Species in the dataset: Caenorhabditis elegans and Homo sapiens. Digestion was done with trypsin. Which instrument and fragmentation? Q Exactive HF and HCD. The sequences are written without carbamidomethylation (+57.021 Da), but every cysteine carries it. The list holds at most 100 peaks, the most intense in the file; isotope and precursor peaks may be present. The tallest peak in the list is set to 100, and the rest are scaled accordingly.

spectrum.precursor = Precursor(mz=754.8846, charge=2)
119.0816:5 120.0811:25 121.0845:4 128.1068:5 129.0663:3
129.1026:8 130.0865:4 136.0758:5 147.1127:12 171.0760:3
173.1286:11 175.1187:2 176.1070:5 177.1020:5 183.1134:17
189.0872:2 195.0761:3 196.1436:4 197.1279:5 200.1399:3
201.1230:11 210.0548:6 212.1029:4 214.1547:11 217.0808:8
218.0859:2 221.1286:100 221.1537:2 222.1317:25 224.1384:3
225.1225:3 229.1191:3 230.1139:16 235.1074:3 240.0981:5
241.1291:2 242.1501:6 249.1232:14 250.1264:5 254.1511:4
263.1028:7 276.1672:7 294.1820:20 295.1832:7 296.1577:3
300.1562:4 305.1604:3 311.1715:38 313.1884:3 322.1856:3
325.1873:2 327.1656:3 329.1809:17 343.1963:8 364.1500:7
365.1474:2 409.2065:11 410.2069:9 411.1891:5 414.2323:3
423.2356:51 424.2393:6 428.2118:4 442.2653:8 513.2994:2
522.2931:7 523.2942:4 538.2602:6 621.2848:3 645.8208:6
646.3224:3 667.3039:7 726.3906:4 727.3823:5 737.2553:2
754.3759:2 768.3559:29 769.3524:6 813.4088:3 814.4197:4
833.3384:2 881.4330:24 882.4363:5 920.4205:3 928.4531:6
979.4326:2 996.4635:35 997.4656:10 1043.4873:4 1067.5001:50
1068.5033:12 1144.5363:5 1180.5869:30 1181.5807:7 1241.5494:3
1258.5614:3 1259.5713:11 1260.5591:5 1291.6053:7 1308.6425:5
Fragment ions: y2 +RF (322.1856), y3 +T (423.2356), y4 +D (538.2602), y5 +E (667.3039), y6 +T (768.3559), y7 +I (881.4330), y8 +D (996.4635), y9 +A (1067.5001), y10 +L (1180.5869), y11 +Q (1308.6425), b2 +VT (201.1230), b3 +Q (329.1809), b4 +L (442.2653), b5 +A (513.2994), y2-NH3 (305.1604), y8-NH3 (979.4326), y11-NH3 (1291.6053), y11-H2O²⁺ (645.8208), b2-H2O (183.1134), b3-H2O (311.1715), a2 (173.1286), int. DT-CO (189.0872), int. TQ-H2O (212.1029), int. QL-CO (214.1547), int. DT (217.0808), int. DI (229.1191), int. TQ (230.1139), int. QL (242.1501), int. LAD (300.1562), int. QLA (313.1884), int. TQL-H2O (325.1873), int. TQL (343.1963), int. TQLA (414.2323), int. QLAD (428.2118), imm F (120.0811), imm F isotope (121.0845), int. DT isotope (218.0859), y3 isotope (424.2393), y11-H2O²⁺ isotope (646.3224), y6 isotope (769.3524), y7 isotope (882.4363), y8 isotope (997.4656), y9 isotope (1068.5033), y10 isotope (1181.5807)
ID: VTQLADITEDTRF, probability 0.99
Mods: none | Formula: C65H105N17O24 | Theoretical neutral mass: 1507.7518 Da | Backbone bonds with an ion: 10 of 12
Probably co-isolated: TFDTDNSGFIDFK, 2+, precursor 753.84. Ions: y1 (147.1127), b2 (249.1232), y2 (294.1820), b3 (364.1500), y3 (409.2065), y4 (522.2931), y7 (813.4088), y11 (1258.5614)